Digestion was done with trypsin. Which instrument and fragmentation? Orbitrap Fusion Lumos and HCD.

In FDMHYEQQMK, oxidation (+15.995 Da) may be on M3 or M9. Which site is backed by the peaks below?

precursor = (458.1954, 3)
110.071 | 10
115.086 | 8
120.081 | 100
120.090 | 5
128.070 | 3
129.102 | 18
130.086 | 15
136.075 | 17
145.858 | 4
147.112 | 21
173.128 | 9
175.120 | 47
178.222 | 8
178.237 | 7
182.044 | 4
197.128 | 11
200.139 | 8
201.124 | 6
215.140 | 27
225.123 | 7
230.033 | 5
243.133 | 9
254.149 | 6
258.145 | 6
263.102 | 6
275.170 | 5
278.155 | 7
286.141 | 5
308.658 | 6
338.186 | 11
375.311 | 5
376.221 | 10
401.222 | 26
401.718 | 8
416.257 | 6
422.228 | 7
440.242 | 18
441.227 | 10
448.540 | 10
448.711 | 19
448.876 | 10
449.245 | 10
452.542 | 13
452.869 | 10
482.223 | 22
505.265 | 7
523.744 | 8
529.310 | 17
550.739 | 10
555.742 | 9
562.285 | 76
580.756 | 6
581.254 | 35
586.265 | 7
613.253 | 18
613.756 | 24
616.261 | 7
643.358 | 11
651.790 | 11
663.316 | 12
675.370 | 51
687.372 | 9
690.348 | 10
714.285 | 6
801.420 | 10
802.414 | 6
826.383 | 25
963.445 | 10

Compatible with y7²⁺ at 482.223, y5 at 663.316 and y6 at 826.383: M3. Not compatible: M9. Modified at M3: FDM[+15.9949]HYEQQMK.

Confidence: 99%
Annotation:
imm H	110.07
imm F	120.08
y1-H2O	129.10
y1-NH3	130.09
imm Y	136.08
y1	147.11
b2	263.10
y2	278.16
y7²⁺	482.22
y8-CH4SO²⁺	523.74
y8²⁺	555.74
y9-CH4SO²⁺	581.25
y9²⁺	613.25
y9²⁺ isotope	613.76
y5	663.32
y6	826.38
y7	963.45